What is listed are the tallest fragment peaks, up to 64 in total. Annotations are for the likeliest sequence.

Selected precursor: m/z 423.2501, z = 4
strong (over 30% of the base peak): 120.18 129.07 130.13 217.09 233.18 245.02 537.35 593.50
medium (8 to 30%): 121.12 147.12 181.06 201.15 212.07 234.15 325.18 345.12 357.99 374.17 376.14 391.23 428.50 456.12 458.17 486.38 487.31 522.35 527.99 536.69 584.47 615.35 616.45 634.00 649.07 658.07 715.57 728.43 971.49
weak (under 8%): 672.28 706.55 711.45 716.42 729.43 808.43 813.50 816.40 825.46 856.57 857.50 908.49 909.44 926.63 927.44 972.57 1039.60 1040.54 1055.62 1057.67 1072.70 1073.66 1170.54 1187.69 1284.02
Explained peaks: 147.12 is y1 +K; 374.17 is y3 +NL; 487.31 is y4 +L; 615.35 is y5 +K; 728.43 is y6 +L; 856.57 is y7 +K; 971.49 is y8 +D; 486.38 is y8^2; 1072.70 is y9 +T; 536.69 is y9^2; 593.50 is y10^2 +L; 658.07 is y11^2 +E; 715.57 is y12^2 +D; 376.14 is b3 +FID; 129.07 is y1-H2O; 711.45 is y6-NH3; 1055.62 is y9-NH3; 527.99 is y9-H2O^2; 584.47 is y10-H2O^2; 649.07 is y11-H2O^2; 706.55 is y12-H2O^2; 816.40 is b7-H2O; 233.18 is a2; 120.18 is imm F; 616.45 is y5+i; 729.43 is y6+i; 972.57 is y8+i; 1073.66 is y9+i
Candidate sequences:
1. FIDELTDKLKLNLK (secure)
Mods: none | Theoretical neutral mass: 1688.9713 Da | Error: +0.0 ppm | Precursor neutral mass: 1688.971 Da

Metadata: Enzymatic digestion was performed using trypsin. Instrument: Orbitrap Fusion, HCD. MS2 resolution: low (0.5 m/z tolerance).